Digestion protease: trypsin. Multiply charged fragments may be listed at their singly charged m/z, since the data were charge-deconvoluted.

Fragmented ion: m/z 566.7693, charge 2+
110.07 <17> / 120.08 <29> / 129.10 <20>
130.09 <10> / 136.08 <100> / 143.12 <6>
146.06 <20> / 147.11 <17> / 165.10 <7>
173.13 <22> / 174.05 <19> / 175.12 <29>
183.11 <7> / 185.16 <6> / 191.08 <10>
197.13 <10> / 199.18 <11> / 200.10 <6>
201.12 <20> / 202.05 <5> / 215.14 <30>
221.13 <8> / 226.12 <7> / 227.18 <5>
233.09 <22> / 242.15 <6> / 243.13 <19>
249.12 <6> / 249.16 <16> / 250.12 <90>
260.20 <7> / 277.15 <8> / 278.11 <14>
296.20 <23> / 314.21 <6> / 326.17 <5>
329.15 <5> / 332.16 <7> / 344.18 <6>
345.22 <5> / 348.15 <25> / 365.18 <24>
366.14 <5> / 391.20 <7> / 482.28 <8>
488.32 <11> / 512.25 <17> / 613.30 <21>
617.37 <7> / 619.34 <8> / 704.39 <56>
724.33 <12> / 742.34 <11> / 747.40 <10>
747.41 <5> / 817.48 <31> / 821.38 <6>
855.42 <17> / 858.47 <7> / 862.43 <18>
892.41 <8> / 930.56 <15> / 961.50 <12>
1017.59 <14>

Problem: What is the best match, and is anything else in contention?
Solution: NYLETFW(diox)K
Chance of being right: 0.90
Next best: none

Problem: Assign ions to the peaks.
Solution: 147.11 (y1 +K); 365.18 (y2 +W(diox)); 512.25 (y3 +F); 613.30 (y4 +T); 742.34 (y5 +E); 855.42 (y6 +L); 278.11 (b2 +NY); 391.20 (b3 +L); 129.10 (y1-H2O); 130.09 (y1-NH3); 348.15 (y2-NH3); 724.33 (y5-H2O); 250.12 (a2); 326.17 (LET-H2O internal); 344.18 (LET internal); 120.08 (Imm-F); 136.08 (Imm-Y)

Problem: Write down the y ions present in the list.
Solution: y1, y2, y3, y4, y5 and y6.